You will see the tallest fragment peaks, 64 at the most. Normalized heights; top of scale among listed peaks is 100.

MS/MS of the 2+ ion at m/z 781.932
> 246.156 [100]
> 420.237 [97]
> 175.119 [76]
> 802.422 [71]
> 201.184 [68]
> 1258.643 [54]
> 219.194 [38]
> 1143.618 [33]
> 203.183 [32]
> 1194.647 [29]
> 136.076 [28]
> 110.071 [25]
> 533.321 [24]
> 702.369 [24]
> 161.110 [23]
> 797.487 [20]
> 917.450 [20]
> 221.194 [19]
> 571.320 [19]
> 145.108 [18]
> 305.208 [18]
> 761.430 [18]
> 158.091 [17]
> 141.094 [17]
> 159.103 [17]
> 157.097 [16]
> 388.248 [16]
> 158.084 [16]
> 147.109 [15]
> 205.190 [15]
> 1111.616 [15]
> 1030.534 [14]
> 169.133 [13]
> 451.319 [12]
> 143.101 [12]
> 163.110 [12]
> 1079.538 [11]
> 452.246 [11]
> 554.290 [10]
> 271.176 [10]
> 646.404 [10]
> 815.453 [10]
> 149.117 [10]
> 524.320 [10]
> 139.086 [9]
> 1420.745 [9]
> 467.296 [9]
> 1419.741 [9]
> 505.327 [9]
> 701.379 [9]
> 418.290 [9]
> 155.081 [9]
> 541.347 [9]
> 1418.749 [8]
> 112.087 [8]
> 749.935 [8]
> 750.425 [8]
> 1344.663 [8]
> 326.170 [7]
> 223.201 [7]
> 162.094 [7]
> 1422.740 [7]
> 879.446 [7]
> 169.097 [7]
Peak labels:
ion	m/z
y1 +R	175.12
y5	541.35
y5^2	271.18
y6 +C[Carbamidomethyl]	701.38
y7 +T	802.42
y8 +D	917.45
y9 +I	1030.53
y10 +L	1143.62
b1 +[iTRAQ8plex]-D	420.24
b2 +L	533.32
b3 +I	646.40
b4 +D	761.43
b7 +TC[Carbamidomethyl]G	1079.54
y1-NH3	158.09
y4-NH3	467.30
y5-NH3	524.32
a2	505.33
imm. R-NH3	112.09
Suggested sequence: [iTRAQ8plex]-DLIDTC[Carbamidomethyl]GPVLR (confident)
Mods: an iTRAQ 8-plex tag on the N-terminus and carbamidomethylation on C6
Bond coverage: 8 of 10
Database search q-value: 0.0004
Protein match: Heat shock protein Hsp70 (HSP70F, B7GE61)
Organism: Phaeodactylum tricornutum
Observed mass: 1561.849 Da
Order taken from the database: P8-L10

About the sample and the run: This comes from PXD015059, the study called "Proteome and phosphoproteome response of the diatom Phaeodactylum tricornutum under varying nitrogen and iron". The specimen is from Phaeodactylum tricornutum. Sample details: material: cells. Digestion protease: trypsin. Instrument used: LTQ Orbitrap Velos.